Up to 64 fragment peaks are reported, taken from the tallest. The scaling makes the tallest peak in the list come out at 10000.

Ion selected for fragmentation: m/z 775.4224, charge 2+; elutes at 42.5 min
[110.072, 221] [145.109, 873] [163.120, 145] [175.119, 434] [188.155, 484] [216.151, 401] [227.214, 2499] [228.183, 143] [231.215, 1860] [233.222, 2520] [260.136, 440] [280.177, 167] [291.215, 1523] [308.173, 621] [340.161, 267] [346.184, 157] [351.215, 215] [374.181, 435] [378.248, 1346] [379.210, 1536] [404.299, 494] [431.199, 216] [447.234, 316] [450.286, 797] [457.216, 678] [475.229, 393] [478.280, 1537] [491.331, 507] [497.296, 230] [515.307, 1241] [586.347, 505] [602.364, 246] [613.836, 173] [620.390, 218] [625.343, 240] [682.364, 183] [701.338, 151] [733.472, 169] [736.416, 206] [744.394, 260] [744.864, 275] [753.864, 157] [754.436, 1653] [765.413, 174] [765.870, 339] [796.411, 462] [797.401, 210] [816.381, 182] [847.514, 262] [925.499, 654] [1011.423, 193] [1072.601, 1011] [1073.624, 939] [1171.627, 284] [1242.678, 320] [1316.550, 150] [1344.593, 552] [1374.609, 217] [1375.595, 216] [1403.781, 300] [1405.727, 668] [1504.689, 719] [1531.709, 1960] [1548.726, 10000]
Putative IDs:
1) [+144.1021]-YAVFGNPAAHSK[+144.1021] [high, 99%]
Modifications: an iTRAQ 4-plex tag on the N-terminus and an iTRAQ 4-plex tag on K12
Elemental formula: C66[13C]6H108N18[15N]2O18
Calculated monoisotopic mass: 1548.8292 Da
Mass error: +0.6 ppm
Matched intensity: 32%
Cleavages seen: 10 of 11
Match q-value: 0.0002
Protein match: Shikimate dehydrogenase (NADP(+)) (aroE, P95361)
Residues the ladder does not order: P7-A8
Interpreted peaks:
* 291.215 = y1
* 378.248 = y2
* 515.307 = y3
* 586.347 = y4
* 754.436 = y6
* 925.499 = y8
* 1171.627 = y10
* 1242.678 = y11
* 308.173 = b1
* 379.210 = b2
* 478.280 = b3
* 625.343 = b4
* 682.364 = b5
* 796.411 = b6
* 497.296 = y3-H2O
* 736.416 = y6-H2O
* 280.177 = a1
* 351.215 = a2
* 450.286 = a3
* 340.161 = int GNPA
* 110.072 = immonium H
* 145.109 = whole tag

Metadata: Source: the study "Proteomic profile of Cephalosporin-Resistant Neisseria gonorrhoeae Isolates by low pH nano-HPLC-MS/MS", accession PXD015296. The material is from Neisseria gonorrhoeae. Recorded for this sample: material: cells; medium: GC agar; time: 20 h growth; extract: whole-cell lysate, tryptic peptides; itraq channels: reference strain ATCC 49226 (114) and three cephalosporin-resistant clinical isolates (115, 116, 117). Proteins were proteolysed with trypsin. The measurements were made on Q Exactive.